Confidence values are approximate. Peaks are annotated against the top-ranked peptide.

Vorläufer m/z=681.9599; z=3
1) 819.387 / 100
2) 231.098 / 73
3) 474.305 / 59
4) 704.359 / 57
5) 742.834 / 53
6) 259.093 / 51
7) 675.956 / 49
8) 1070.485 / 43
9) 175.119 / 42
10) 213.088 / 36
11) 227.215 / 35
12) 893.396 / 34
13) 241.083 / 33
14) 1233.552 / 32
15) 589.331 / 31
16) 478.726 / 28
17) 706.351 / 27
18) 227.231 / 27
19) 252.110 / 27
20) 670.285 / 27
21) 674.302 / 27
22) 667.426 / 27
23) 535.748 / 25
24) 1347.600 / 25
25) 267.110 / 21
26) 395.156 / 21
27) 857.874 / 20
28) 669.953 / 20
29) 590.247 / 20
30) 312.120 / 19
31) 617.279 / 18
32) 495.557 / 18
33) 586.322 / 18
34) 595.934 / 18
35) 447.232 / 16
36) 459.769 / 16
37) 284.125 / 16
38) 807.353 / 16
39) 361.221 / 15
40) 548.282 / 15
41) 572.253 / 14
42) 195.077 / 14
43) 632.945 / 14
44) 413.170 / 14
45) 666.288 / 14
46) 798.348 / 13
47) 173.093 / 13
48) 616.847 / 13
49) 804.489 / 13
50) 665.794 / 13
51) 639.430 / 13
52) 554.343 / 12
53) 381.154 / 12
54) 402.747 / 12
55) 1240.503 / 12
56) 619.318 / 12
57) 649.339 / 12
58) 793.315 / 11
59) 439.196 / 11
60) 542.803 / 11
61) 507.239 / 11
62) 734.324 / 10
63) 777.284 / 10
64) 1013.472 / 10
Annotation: y1 (175.119), y3 (361.221), y4 (474.305), y5 (589.331), y6 (704.359), y7 (819.387), y8^2+ (478.726), y9 (1013.472), y9^2+ (507.239), y10 (1070.485), y10^2+ (535.748), y11 (1233.552), y11^2+ (617.279), y12 (1347.600), y12^2+ (674.302), y13^2+ (742.834), y14^2+ (807.353), y15^2+ (857.874), y15^3+ (572.253), y16^2+ (893.396), y16^3+ (595.934), b2 (259.093), y12-NH3^2+ (665.794), y13-NH3^2+ (734.324), y14-H2O^2+ (798.348), b2-H2O (241.083), b3-H2O (312.120), b4-H2O (413.170), b7-H2O (793.315), b14-NH3^2+ (777.284), a2 (231.098), precursor-H2O^3+ (675.956), internal AT (173.093), internal HN (252.110), internal EH (267.110), internal EHN (381.154), internal ATEH (439.196)
Candidate: EEATEHNYGGHDDDLSVR
Assignment confidence: secure
Mods: none
Molecular formula: C83H122N26O35
Calculated mass: 2042.8566 Da
Intensity explained: 68%
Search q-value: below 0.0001
Protein: Ubiquitin carboxyl-terminal hydrolase 7 (usp7, A0A8M3B8A7)
Residues: 519-536
Organism: Danio rerio
Measured neutral mass: 2042.858 Da
Order not fixed by the main ion series: S16-V17

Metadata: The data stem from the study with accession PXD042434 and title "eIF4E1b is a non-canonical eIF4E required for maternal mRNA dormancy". Organism of origin: Danio rerio. The study asks how the germline-specific cap-binding protein eIF4E1b stores and represses maternal mRNAs in zebrafish. Interaction partners were identified by anti-GFP immunoprecipitation with mass spectrometry from oocytes and embryos expressing GFP-tagged eIF4E1b or eIF4E1c, with wild-type lysates as bead controls. TMT proteomics of embryo stages and proteomics of mutant gonads were also performed. The digesting enzyme was trypsin. Which fragmentation method? HCD.